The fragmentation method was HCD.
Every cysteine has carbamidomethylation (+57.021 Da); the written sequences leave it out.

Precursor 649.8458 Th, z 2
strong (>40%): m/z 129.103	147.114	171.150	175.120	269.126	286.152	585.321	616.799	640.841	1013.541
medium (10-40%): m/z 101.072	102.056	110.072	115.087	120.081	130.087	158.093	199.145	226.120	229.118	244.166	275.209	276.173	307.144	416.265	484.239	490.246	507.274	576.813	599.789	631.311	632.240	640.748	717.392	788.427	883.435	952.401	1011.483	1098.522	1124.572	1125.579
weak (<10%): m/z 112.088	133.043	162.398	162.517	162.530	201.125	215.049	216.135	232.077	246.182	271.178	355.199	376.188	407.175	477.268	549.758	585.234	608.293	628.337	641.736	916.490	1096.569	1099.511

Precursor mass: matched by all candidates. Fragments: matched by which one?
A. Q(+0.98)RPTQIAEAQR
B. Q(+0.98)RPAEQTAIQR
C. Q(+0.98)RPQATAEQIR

Option: C; peptide: Q(+0.98)RPQATAEQIR. How many b and y ions does each candidate match? 7 for A, 9 for B and 12 for C.

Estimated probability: 0.99
Fragment ions:
1013.541  y9
269.126  b2-NH3
175.120  y1
585.321  y10(2+)
286.152  b2
640.841  p-H2O(2+)
507.274  y9(2+)
1011.483  b9
101.072  immonium Q
226.120  int. PQ
883.435  b8
788.427  y7
416.265  y3
717.392  y6
576.813  y10-NH3(2+)
1125.579  b10 M+1
1124.572  b10
158.093  y1-NH3
102.056  a1
916.490  y8
271.178  y2-NH3
112.088  immonium R-NH3